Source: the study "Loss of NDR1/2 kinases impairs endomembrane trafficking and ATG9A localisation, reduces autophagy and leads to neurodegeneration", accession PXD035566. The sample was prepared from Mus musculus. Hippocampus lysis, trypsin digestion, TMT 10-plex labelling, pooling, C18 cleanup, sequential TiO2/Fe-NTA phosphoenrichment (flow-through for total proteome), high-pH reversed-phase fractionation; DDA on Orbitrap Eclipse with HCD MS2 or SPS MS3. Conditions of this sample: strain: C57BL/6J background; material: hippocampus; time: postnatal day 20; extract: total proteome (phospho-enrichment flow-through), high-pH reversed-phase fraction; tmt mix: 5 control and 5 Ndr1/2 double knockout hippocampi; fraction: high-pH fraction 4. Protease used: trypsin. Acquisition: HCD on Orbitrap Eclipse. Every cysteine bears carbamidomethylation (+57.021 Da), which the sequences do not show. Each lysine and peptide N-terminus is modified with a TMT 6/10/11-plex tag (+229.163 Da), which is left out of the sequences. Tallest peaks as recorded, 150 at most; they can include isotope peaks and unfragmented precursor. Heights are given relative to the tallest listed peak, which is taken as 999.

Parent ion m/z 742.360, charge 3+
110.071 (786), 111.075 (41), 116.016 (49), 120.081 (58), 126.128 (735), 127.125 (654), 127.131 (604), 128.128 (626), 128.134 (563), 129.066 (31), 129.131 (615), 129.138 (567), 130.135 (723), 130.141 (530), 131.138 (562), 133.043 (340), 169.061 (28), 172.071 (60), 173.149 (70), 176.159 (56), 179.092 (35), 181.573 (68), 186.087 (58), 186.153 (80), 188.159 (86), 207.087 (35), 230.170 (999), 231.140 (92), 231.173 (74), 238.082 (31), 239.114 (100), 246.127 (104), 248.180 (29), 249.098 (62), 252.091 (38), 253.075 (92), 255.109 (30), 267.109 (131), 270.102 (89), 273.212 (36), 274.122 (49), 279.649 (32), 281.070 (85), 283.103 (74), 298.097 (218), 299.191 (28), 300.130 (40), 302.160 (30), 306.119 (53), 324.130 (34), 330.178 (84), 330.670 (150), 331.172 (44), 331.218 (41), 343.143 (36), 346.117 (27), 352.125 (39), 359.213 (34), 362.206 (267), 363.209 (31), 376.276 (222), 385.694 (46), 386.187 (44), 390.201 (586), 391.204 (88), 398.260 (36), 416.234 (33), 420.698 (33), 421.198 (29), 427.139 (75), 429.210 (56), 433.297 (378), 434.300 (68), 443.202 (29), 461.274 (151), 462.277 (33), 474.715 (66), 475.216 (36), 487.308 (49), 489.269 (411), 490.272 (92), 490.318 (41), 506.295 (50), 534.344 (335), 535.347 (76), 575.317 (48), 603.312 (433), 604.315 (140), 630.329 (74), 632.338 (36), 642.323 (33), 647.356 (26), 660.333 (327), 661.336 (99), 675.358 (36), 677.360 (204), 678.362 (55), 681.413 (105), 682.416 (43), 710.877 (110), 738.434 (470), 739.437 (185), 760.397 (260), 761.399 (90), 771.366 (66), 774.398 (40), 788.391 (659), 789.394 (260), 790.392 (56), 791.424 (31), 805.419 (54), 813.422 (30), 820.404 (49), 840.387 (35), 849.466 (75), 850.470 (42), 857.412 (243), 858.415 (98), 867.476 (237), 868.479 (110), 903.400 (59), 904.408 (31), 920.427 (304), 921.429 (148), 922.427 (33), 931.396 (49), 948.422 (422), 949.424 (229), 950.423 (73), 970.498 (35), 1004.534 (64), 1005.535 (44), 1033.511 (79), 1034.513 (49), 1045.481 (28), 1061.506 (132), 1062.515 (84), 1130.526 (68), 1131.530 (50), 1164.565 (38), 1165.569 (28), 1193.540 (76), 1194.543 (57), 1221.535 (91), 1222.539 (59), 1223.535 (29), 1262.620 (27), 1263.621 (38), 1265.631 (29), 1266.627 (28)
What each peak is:
| m/z | ion |
|---|---|
| 376.276 | y1 +K |
| 433.297 | y2 +G |
| 534.344 | y3 +T |
| 681.413 | y4 +F |
| 738.434 | y5 +G |
| 867.476 | y6 +E |
| 1004.534 | y7 +H |
| 1164.565 | y8 +C |
| 390.201 | b1 +C |
| 489.269 | b2 +V |
| 603.312 | b3 +N |
| 660.333 | b4 +G |
| 788.391 | b5 +Q |
| 948.422 | b6 +C |
| 1061.506 | b7 +I |
| 1221.535 | b8 +C |
| 849.466 | y6-H2O |
| 630.329 | y9-H2O^2 |
| 642.323 | b4-H2O |
| 771.366 | b5-NH3 |
| 931.396 | b6-NH3 |
| 362.206 | a1 |
| 461.274 | a2 |
| 575.317 | a3 |
| 632.338 | a4 |
| 760.397 | a5 |
| 920.427 | a6 |
| 1033.511 | a7 |
| 1193.540 | a8 |
| 172.071 | int(NG) |
| 186.087 | int(GQ) |
| 239.114 | int(HE-CO) |
| 246.127 | int(CI-CO) |
| 249.098 | int(HE-H2O) |
| 267.109 | int(HE) |
| 270.102 | int(CH-CO) |
| 274.122 | int(CI) |
| 298.097 | int(CH) |
| 300.130 | int(NGQ) |
| 306.119 | int(HEG-H2O) |
| 324.130 | int(HEG) |
| 346.117 | int(GQC) |
| 427.139 | int(CHE) |
| 110.071 | imm(H) |
| 120.081 | imm(F) |
| 133.043 | imm(C(cam)) |
| 230.170 | cleaved tag |
| 126.128 | tag reporter |
| 127.125 | tag reporter |
| 127.131 | tag reporter |
| 128.128 | tag reporter |
| 128.134 | tag reporter |
| 129.131 | tag reporter |
| 129.138 | tag reporter |
| 130.135 | tag reporter |
| 130.141 | tag reporter |
| 131.138 | tag reporter |
| 111.075 | imm(H) 13C |
| 231.173 | cleaved tag 13C |
| 363.209 | a1 13C |
| 391.204 | b1 13C |
| 434.300 | y2 13C |
| 462.277 | a2 13C |
| 490.272 | b2 13C |
| 535.347 | y3 13C |
| 604.315 | b3 13C |
| 661.336 | b4 13C |
| 682.416 | y4 13C |
| 739.437 | y5 13C |
| 761.399 | a5 13C |
| 789.394 | b5 13C |
| 790.392 | b5 13C2 |
| 850.470 | y6-H2O 13C |
| 868.479 | y6 13C |
| 921.429 | a6 13C |
| 922.427 | a6 13C2 |
| 949.424 | b6 13C |
| 950.423 | b6 13C2 |
| 1005.535 | y7 13C |
| 1034.513 | a7 13C |
| 1062.515 | b7 13C |
| 1165.569 | y8 13C |
| 1194.543 | a8 13C |
| 1222.539 | b8 13C |
| 1223.535 | b8 13C2 |
ID: CVNGQCICHEGFTGK 99%
Modified residues: only the fixed ones; Molecular formula: C87[13C]8H151N25[15N]2O28S3; Theoretical neutral mass: 2224.0593 Da; Matched intensity: 84%; Cleavages seen: 14 of 14; Taxon: Mus musculus; Measured neutral mass: 2224.058 Da; Order not fixed by the main ion series: none